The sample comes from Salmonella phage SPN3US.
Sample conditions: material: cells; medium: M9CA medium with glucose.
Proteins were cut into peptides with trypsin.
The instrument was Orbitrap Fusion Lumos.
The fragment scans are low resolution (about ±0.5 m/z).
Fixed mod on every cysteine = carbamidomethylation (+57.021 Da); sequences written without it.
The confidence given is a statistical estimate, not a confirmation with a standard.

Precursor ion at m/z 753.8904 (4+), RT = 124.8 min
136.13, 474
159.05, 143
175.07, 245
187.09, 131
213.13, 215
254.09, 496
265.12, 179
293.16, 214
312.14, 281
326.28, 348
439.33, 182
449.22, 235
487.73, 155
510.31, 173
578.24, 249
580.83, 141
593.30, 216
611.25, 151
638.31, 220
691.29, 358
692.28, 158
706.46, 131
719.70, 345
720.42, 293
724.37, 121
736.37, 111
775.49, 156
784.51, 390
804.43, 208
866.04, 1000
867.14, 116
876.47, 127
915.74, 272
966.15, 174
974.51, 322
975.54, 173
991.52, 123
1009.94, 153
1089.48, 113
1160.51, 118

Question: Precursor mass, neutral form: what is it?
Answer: 3011.532 Da = 4 × (m/z − 1.00728).

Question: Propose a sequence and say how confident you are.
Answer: GTLPDLLATLSTVYEYDADGLLLEHHR
Est. probability: 99%

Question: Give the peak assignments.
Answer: 136.13: imm(Y), 159.05: b2, 175.07: y1, 254.09: b3-H2O, 312.14: y2, 449.22: y3, 487.73: y8^2, 578.24: y4, 580.83: y10^2, 638.31: y11^2 or y16-H2O^3, 691.29: y5, 692.28: y5 isotope, 719.70: y12^2, 775.49: y13-H2O^2, 784.51: y13^2, 804.43: y6, 866.04: y14^2, 915.74: y15^2, 966.15: y16^2, 974.51: y8, 975.54: y8 isotope, 1009.94: y17^2, 1089.48: y9, 1160.51: y10

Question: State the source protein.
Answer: Putative virion structural protein 25 (SPN3US_0258, G5DF01), residues 412 to 438.

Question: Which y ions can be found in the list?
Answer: y1, y2, y3, y4, y5, y6, y8, y9, y10, y12, y13, y14, y15, y16 and y17.

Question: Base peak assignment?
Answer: Peak at m/z 866.04, assigned y14^2: the last 14 residues (YEYDADGLLLEHHR), charge 2+.